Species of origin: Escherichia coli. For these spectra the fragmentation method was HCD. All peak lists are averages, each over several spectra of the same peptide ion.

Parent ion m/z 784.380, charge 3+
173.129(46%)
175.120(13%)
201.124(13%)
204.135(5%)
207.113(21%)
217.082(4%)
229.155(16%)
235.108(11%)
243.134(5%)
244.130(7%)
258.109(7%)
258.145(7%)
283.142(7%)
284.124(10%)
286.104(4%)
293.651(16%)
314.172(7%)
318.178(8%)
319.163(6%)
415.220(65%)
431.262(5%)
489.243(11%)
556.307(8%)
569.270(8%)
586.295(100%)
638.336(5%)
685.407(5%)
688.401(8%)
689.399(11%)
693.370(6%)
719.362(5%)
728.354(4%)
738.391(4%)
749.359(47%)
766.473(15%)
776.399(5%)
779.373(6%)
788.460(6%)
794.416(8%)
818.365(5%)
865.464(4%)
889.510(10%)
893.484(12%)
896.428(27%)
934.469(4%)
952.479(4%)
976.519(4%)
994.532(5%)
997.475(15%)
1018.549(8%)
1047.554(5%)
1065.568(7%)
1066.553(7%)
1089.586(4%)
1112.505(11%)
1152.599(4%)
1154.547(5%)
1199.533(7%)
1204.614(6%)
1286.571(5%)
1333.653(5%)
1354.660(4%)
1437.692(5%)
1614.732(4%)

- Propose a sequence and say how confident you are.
  SIGATAHVGVTASSDTFYPGQER
Estimated confidence: 99%

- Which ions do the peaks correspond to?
  175.120 y1, 489.243 y4, 586.295 y5, 293.651 y5 2+, 749.359 y6, 896.428 y7, 997.475 y8, 1112.505 y9, 1199.533 y10, 1286.571 y11, 1614.732 y15, 201.124 b2, 258.145 b3, 794.416 b9, 893.484 b10, 994.532 b11, 1065.568 b12, 1152.599 b13, 1354.660 b15, 728.354 b16 2+, 569.270 y5-NH3, 776.399 b9-H2O, 976.519 b11-H2O, 1047.554 b12-H2O, 1437.692 b16-H2O, 173.129 a2, 217.082 internal DT, 244.130 internal ATA, 258.109 internal QE, 283.142 internal PGQ

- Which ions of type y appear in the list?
  y1, y4, y5, y6, y7, y8, y9, y10, y11 and y15.

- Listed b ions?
  b2, b3, b9, b10, b11, b12, b13, b15 and b16.

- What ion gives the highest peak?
  Ion: y5. m/z: 586.295. Corresponds to the last 5 residues (PGQER), charge 1+.